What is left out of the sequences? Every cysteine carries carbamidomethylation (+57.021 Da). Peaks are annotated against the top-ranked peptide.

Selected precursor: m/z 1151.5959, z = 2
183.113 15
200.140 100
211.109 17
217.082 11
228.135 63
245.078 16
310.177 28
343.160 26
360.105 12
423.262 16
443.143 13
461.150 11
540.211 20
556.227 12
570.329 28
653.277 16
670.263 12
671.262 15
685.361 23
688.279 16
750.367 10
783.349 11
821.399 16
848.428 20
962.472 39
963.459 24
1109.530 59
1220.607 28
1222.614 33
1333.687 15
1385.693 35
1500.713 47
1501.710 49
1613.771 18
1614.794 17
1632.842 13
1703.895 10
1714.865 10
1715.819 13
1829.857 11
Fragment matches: 750.367 (y7), 821.399 (y8), 1220.607 (y12), 1333.687 (y13), 1632.842 (y16), 1703.895 (y17), 200.140 (y2-H2O), 1222.614 (b12-H2O)
Peptide: IEENLAADLISALQASTNETAK
Confidence: 90%
Modifications: none
Formula: C97H164N26O38
Mass error: +3.2 ppm
Share of listed intensity explained: 24%
Bonds covered: 6 of 21
Measured neutral mass: 2301.177 Da
Order not fixed by the main ion series: I1-L5, A7-L9, S11-Q14, S16-K22
Likely interfering peptide: NLDEDTLDYLFNYDFLYK, 2+, precursor 1151.04. Ions: 228.135 (b2), 310.177 (y2), 343.160 (b3), 423.262 (y3), 570.329 (y4), 688.279 (b6), 1109.530 (y8), 1500.713 (y11), 1829.857 (y14)

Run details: Biotin labelling (50 µM); streptavidin bead enrichment; SP3 tryptic digestion; nanoLC on HSS-T3 C18 with a 40-min gradient; Orbitrap Exploris 480 positive-mode DDA Top10; label-free quantification in MaxQuant; three technical replicates. Recorded for this sample: organism: Plasmodium falciparum; strain: NF54; extract: streptavidin pull-down of biotinylated proteins; method: nanoLC-MS/MS Orbitrap Exploris 480 DDA positive mode. Protease for the digest: trypsin. The spectra were recorded with HCD fragmentation.